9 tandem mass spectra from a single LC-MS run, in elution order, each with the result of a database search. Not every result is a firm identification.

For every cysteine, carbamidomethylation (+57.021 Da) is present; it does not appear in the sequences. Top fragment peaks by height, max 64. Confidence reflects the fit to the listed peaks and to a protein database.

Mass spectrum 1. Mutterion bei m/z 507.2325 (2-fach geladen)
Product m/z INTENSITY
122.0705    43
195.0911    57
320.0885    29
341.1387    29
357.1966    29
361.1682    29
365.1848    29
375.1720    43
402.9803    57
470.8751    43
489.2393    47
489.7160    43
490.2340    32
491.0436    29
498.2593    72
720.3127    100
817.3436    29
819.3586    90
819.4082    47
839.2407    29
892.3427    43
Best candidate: GHVATEEDR
Reliability: 75%
Peak identities: 720.3127 [y6], 819.4082 [y7], 195.0911 [b2], 365.1848 [b4]

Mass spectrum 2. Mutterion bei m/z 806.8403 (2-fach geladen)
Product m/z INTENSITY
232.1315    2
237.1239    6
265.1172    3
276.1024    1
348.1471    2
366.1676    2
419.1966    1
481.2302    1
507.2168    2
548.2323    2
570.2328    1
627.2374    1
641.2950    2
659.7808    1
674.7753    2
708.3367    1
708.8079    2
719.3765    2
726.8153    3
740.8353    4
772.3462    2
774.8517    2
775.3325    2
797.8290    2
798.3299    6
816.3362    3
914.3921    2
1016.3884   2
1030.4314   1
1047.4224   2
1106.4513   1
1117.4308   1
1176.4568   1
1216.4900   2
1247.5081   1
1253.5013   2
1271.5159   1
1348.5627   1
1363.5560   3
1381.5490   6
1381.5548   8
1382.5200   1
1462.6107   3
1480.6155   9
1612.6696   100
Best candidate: none found

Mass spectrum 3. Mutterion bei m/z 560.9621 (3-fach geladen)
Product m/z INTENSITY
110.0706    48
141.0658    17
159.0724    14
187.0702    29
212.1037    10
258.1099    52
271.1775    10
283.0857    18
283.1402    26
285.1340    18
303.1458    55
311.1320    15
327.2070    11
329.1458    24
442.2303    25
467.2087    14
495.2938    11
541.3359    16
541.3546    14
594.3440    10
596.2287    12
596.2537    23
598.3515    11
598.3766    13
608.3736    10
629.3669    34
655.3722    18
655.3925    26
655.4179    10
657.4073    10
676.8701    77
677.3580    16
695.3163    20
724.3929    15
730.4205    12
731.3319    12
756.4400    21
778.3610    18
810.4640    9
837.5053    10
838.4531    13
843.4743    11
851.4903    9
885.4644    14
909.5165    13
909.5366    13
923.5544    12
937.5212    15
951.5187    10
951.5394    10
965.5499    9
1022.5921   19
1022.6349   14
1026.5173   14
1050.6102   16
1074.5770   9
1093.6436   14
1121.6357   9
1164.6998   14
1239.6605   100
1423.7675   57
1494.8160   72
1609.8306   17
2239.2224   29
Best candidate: unidentified

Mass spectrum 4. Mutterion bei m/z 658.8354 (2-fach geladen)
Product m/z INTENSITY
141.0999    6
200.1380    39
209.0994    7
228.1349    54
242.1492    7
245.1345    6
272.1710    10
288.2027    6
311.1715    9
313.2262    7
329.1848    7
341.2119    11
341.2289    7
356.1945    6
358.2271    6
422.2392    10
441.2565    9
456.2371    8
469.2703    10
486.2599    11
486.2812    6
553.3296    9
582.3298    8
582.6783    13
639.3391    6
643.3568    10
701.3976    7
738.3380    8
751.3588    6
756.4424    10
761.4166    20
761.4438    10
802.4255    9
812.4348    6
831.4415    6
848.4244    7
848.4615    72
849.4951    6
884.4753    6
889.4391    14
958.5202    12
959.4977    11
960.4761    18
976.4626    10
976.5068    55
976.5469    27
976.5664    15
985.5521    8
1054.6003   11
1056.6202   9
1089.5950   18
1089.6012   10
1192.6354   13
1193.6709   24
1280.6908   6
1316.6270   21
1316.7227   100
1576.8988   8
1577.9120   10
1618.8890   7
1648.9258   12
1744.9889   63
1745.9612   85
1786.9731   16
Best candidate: unidentified

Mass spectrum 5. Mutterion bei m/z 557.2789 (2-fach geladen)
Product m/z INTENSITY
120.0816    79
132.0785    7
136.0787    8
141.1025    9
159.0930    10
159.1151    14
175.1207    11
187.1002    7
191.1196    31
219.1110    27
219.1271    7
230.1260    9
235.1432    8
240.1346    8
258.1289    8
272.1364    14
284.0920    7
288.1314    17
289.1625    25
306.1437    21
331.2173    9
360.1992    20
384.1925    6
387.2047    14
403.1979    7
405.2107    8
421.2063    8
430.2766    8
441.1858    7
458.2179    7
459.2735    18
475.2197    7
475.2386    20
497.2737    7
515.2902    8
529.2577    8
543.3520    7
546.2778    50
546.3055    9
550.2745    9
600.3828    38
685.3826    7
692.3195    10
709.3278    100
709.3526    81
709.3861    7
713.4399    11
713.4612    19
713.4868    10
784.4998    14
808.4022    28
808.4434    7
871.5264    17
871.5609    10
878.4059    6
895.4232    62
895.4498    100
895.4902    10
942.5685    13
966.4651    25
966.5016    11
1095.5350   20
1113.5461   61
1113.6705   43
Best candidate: no peptide assigned
Part of the spectrum fits: ATASALGLVGVR/2 at m/z 557.83, with 175.1207 [y1], 430.2766 [y4], 515.2902 [b6], 600.3828 [y6], 685.3826 [b8], 713.4612 [y7], 784.4998 [y8], 871.5264 [y9], 942.5685 [y10]

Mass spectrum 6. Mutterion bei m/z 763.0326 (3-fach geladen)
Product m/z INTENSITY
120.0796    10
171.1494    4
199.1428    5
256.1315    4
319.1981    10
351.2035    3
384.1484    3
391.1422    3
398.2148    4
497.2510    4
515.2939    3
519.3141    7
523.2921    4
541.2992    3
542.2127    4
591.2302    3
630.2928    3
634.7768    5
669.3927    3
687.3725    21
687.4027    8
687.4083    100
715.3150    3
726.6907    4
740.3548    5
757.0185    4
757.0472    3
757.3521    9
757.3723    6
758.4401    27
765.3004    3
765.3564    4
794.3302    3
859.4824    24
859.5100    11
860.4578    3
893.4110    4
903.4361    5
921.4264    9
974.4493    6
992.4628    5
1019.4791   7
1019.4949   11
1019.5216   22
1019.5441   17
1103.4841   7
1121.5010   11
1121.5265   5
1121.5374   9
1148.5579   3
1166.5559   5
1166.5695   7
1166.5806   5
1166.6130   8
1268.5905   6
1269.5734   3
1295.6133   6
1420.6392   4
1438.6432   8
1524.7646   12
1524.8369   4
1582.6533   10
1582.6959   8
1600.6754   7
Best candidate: no reliable match

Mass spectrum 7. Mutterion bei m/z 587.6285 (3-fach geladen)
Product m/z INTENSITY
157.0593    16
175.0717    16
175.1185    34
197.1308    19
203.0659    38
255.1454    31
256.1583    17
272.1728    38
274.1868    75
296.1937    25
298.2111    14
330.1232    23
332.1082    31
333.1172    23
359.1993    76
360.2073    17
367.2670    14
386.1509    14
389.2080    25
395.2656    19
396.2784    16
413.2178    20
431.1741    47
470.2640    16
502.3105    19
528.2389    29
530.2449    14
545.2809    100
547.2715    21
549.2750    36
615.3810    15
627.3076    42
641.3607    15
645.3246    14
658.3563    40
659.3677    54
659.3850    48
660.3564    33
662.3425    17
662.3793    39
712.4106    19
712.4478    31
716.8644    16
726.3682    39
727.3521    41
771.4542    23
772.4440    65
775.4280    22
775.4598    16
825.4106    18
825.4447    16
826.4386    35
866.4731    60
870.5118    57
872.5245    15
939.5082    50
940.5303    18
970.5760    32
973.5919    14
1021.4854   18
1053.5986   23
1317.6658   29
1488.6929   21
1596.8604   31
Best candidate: not identified

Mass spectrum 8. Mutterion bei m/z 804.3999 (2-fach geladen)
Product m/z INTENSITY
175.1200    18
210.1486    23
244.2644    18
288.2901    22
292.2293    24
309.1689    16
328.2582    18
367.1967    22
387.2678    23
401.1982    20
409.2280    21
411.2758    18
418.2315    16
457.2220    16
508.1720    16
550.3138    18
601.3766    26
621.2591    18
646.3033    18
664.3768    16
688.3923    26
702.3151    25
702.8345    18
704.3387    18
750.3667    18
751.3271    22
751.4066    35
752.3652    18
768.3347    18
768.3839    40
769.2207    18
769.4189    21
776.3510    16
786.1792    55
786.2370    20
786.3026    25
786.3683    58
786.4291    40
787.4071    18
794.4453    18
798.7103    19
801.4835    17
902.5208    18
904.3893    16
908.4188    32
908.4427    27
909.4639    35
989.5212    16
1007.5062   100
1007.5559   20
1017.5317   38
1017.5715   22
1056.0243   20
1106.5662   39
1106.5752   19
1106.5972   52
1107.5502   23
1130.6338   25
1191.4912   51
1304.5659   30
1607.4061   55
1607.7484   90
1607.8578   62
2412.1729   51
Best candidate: no reliable match

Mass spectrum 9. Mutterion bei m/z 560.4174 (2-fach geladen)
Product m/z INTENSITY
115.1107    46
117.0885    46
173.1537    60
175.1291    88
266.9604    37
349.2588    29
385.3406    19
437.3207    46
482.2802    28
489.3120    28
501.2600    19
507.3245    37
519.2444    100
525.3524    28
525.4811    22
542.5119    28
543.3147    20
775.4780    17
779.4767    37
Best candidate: no confident match

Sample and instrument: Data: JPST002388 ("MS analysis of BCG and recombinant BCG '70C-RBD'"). Recorded for this sample: organism: Mycobacterium bovis BCG; medium: Sauton medium; extract: SDS-PAGE gel band, in-gel trypsin digest. Enzymatic digestion was performed using trypsin. The instrument was TripleTOF 5600.